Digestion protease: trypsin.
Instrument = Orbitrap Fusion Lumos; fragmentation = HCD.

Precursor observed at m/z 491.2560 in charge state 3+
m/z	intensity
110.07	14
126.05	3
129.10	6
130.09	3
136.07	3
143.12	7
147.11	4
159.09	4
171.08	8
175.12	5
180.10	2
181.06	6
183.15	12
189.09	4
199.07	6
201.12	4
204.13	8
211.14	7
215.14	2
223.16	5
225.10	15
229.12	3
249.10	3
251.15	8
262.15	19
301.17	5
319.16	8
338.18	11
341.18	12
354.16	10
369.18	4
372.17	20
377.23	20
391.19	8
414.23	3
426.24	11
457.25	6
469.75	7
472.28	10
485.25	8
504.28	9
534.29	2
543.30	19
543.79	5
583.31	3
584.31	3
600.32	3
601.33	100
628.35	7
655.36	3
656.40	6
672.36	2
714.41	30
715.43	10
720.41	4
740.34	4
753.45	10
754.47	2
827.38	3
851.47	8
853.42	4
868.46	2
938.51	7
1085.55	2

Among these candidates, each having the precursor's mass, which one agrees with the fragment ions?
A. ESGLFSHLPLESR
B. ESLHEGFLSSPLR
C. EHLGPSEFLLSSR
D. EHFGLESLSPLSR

ESGLFSHLPLESR (A).

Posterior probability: 99%
Peak assignments:
y5 601.33
y6 714.41
internal-FSH 372.17
y9++ 543.30
y2 262.15
internal-SH 225.10
immonium H 110.07
internal-LP-CO 183.15
y7++ 426.24
internal-SHL 338.18
internal-FSH-H2O 354.16
y4 504.28
internal-HL 251.15
y3 391.19
precursor-H2O+++ 485.25
y7 851.47
y11++ 628.35
y8 938.51
internal-LP 211.14
y8++ 469.75
b2-H2O 199.07
internal-HL-CO 223.16
y5++ 301.17
y1 175.12
b8-H2O 853.42
b7-H2O 740.34
a2 189.09
b4-H2O 369.18
y5-NH3 584.31
y5-H2O 583.31
y9-H2O++ 534.29
y9 1085.55